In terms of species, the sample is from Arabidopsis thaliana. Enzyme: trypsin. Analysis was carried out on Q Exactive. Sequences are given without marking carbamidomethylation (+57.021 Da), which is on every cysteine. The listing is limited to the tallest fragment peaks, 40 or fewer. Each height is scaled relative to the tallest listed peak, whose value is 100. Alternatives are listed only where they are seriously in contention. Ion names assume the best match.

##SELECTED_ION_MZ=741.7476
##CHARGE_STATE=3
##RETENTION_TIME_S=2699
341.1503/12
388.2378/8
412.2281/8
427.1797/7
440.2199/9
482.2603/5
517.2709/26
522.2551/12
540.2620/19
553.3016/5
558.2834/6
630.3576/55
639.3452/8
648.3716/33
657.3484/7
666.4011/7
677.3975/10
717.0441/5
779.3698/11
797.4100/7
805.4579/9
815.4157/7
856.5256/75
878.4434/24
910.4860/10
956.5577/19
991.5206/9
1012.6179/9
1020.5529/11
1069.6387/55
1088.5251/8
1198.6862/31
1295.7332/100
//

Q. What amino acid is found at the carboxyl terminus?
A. Residue: arginine (R).

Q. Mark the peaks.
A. 517.2709 y4 | 630.3576 y5 | 856.5256 y7 | 1012.6179 y9 | 1069.6387 y10 | 1198.6862 y11 | 1295.7332 y12 | 648.3716 y12++ | 558.2834 b5 | 657.3484 b6 | 815.4157 b8 | 427.1797 b4-H2O | 540.2620 b5-H2O | 797.4100 b8-H2O | 910.4860 b9-H2O | 553.3016 internal-PEGGVL

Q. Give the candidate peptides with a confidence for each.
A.
* EVESLVASLPEGGVLLLENVR, probability 99%